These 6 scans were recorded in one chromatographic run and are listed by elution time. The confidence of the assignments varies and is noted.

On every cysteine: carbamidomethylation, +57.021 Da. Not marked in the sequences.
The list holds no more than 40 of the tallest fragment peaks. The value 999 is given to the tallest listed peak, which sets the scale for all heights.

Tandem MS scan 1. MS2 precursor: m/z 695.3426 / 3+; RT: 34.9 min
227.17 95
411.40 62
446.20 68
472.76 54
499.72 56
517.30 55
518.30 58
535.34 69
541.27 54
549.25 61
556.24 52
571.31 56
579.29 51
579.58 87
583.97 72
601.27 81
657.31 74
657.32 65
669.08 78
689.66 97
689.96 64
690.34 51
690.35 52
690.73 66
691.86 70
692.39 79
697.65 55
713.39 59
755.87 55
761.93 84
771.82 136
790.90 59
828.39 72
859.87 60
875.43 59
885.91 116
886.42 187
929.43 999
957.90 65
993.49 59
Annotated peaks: {"828.39": "y14²⁺", "885.91": "y15²⁺ +D", "929.43": "y16²⁺ +S", "690.34": "b12²⁺", "689.66": "parent-NH3³⁺", "886.42": "y15²⁺+i"}
Potential peptides:
  LISDIETLNHENEEAQTK - about even

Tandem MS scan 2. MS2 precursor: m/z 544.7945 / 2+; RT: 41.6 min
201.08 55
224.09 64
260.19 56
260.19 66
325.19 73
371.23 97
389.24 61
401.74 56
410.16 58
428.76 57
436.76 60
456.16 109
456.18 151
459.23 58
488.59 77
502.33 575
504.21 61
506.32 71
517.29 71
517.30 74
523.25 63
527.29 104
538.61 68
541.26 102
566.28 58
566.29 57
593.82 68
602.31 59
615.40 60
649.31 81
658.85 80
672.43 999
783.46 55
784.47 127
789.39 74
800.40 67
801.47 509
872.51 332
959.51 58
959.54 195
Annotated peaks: {"260.19": "y2 +LK", "389.24": "y3 +E", "502.33": "y4 +L", "615.40": "y5 +I", "672.43": "y6 +G", "801.47": "y7 +E", "872.51": "y8 +A", "436.76": "y8²⁺", "959.54": "y9 +S", "371.23": "y3-H2O", "783.46": "y7-H2O", "456.18": "b5-H2O"}
Potential peptides:
  ESAEGILELK - almost certain
Modified residues: none
Chemical formula: C47H81N11O18
Monoisotopic mass: 1087.5761 Da
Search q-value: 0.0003

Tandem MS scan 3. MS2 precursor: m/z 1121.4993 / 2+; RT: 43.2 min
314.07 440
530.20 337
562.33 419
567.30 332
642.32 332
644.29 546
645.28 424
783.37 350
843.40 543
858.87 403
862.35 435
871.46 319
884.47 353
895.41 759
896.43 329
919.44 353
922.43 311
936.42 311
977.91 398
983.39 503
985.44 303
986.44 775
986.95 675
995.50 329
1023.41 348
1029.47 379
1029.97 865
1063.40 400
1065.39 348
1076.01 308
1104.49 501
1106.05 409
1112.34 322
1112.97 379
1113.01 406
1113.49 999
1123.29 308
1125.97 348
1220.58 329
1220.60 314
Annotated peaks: {"895.41": "y8", "985.44": "y18²⁺", "530.20": "b5", "1023.41": "b9", "1063.40": "b10-NH3", "1112.97": "parent-NH3²⁺"}
Potential peptides:
  ANSPCLGCYGPAVNVDDYAAK - about even

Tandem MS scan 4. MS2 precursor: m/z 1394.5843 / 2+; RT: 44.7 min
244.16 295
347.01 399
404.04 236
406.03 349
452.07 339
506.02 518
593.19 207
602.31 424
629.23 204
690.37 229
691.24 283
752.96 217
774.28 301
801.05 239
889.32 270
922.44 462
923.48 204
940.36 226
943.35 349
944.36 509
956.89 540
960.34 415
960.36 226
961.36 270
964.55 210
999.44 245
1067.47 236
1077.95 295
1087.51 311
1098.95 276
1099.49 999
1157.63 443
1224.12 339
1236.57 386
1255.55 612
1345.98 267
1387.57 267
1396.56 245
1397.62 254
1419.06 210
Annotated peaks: {"1087.51": "y9", "889.32": "b8", "960.36": "b9 +A", "1255.55": "y11-H2O", "961.36": "b9+i"}
Potential peptides:
  EMESDPEAAPAEEEDADEEIEDLPK - about even

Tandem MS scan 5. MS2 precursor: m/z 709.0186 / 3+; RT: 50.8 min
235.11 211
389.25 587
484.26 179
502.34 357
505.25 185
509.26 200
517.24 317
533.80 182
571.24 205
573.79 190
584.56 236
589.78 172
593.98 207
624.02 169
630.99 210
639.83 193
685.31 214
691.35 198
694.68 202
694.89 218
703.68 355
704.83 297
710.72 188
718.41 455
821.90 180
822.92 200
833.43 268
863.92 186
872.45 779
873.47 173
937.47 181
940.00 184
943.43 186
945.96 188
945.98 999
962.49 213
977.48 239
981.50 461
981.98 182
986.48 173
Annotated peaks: {"389.25": "y3 +TIR", "502.34": "y4 +L", "718.41": "y6 +DT", "833.43": "y7 +D", "962.49": "y8 +E", "872.45": "y15²⁺", "945.98": "y16²⁺ +F", "630.99": "y16³⁺", "981.50": "y17²⁺ +A", "235.11": "b2 +YA", "863.92": "y15-NH3²⁺", "937.47": "y16-NH3²⁺"}
Potential peptides:
  YAFTIDHTTLEDDTLTIR - highly likely
Modified residues: none
Chemical formula: C94H145N23O33
Monoisotopic mass: 2124.0375 Da
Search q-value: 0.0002

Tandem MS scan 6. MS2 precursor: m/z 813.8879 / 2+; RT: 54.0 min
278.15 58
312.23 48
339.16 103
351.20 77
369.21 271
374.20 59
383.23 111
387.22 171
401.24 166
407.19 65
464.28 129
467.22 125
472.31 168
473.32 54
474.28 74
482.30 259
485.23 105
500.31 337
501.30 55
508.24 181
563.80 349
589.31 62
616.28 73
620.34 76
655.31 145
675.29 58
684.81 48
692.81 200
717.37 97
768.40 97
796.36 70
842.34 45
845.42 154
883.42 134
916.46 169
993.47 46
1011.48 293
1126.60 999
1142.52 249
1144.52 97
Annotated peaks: {"278.15": "y2 +MK", "407.19": "y3 +E", "508.24": "y4 +T", "655.31": "y5 +F", "768.40": "y6 +L", "883.42": "y7 +D", "1011.48": "y8 +Q", "1142.52": "y9 +M", "692.81": "y11²⁺ +NQ", "485.23": "b4", "616.28": "b5 +M", "993.47": "y8-H2O", "339.16": "b3-H2O", "467.22": "b4-H2O", "842.34": "b7-NH3"}
Potential peptides:
  ELNQMQDLFTEMK - highly likely
Modified residues: none
Chemical formula: C69H111N17O24S2
Monoisotopic mass: 1625.7429 Da
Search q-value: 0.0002

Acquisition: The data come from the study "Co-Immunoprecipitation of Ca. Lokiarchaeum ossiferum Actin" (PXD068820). Sample organism: Candidatus Lokiarchaeum ossiferum. Conditions of this sample: material: formaldehyde-crosslinked cell lysate; treatment: anti-Lokiactin antibody pull-down; extract: immunoprecipitation, on-bead digest. Protease used: trypsin. These spectra were measured on timsTOF HT.